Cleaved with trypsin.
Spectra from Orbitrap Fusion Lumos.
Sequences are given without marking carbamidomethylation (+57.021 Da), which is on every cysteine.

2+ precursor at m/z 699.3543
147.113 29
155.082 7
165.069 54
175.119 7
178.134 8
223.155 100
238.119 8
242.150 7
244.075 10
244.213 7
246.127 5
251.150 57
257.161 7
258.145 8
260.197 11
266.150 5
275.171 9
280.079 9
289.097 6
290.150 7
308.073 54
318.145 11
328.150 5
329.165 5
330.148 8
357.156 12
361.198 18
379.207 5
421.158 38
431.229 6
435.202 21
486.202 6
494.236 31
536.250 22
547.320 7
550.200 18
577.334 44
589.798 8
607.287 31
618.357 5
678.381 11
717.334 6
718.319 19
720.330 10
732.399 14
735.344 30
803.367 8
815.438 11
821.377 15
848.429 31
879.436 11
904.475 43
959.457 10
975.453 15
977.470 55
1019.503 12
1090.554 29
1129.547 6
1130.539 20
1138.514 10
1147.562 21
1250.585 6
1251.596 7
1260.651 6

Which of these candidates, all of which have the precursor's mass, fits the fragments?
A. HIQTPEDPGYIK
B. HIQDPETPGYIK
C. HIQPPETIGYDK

HIQDPETPGYIK (B). The b and y ions that match come to 12 for A, 16 for B and 7 for C.

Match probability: 0.99
Explained peaks:
- 147.113: y1
- 260.197: y2
- 577.334: y5
- 678.381: y6
- 904.475: y8
- 1019.503: y9
- 1147.562: y10
- 1260.651: y11
- 251.150: b2
- 379.207: b3
- 494.236: b4
- 720.330: b6
- 821.377: b7
- 975.453: b9
- 1138.514: b10
- 1251.596: b11
- 1129.547: y10-H2O
- 1130.539: y10-NH3
- 361.198: b3-H2O
- 803.367: b7-H2O
- 223.155: a2
- 155.082: int. PG
- 242.150: int. IQ
- 318.145: int. PGY
- 328.150: int. PET
- 431.229: int. PGYI
Likely co-fragmented peptide: M(+15.99)CIEIQATCQK [z=2] - y2 275.171, b2 308.073, b3 421.158, y3 435.202, y4 536.250, b4 550.200, y5 607.287, y6 735.344, y7 848.429, y8 977.470, y9 1090.554, y10 1250.585